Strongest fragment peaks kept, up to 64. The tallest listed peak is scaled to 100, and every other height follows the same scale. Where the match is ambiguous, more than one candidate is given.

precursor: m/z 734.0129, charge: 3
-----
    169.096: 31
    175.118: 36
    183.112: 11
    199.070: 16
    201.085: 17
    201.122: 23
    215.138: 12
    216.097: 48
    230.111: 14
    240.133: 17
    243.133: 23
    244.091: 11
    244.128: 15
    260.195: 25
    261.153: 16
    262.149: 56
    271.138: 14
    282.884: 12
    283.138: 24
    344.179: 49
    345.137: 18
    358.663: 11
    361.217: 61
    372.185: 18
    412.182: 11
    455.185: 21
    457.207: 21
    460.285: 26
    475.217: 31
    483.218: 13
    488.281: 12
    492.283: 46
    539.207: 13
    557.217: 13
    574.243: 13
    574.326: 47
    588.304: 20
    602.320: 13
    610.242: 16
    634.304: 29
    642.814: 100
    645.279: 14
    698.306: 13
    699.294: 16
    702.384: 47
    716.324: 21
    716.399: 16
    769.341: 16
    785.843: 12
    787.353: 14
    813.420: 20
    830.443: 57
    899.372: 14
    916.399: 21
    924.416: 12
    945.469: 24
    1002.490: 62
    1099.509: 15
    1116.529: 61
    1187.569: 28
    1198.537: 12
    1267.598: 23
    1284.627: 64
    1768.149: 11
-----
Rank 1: TNETGAAAAEPANGDQQNVVSR (very high)
Chemical formula: C87H142N30O37; Calculated mass: 2199.0152 Da; Matched intensity: 69%; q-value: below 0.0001; Protein match: Perilipin (plin3, A0A671XBN6); Taxon: Sparus aurata; Measured neutral mass: 2199.017 Da; Order not shown by the fragments: T1-N2, T4-A6
Labelled peaks: 169.096 (int PA) | 175.118 (y1+) | 199.070 (b2-NH3+) | 201.085 (int AE) | 216.097 (b2+) | 230.111 (int TGA) | 244.091 (int NE) | 262.149 (y2+) | 271.138 (int GAAA) | 283.138 (int PAN) | 345.137 (b3+) | 361.217 (y3+) | 412.182 (int EPAN) | 455.185 (int PANGD) | 460.285 (y4+) | 557.217 (b6-NH3+) | 574.243 (b6+) | 574.326 (y5+) | 634.304 (y12-NH3++) | 642.814 (y12++) | 645.279 (b7+) | 698.306 (b8-H2O+) | 699.294 (b8-NH3+) | 702.384 (y6+) | 769.341 (b9-H2O+) | 787.353 (b9+) | 813.420 (y7-NH3+) | 830.443 (y7+) | 899.372 (b10-NH3+) | 916.399 (b10+) | 945.469 (y8+) | 1002.490 (y9+) | 1099.509 (y10-NH3+) | 1116.529 (y10+) | 1187.569 (y11+) | 1267.598 (y12-NH3+) | 1284.627 (y12+)

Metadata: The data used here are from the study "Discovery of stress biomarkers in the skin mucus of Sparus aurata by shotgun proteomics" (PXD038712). The sample analysed here came from Sparus aurata. Sample conditions: material: skin mucus; treatment: repeated net-handling. The sample was digested using trypsin. Spectra from Q Exactive.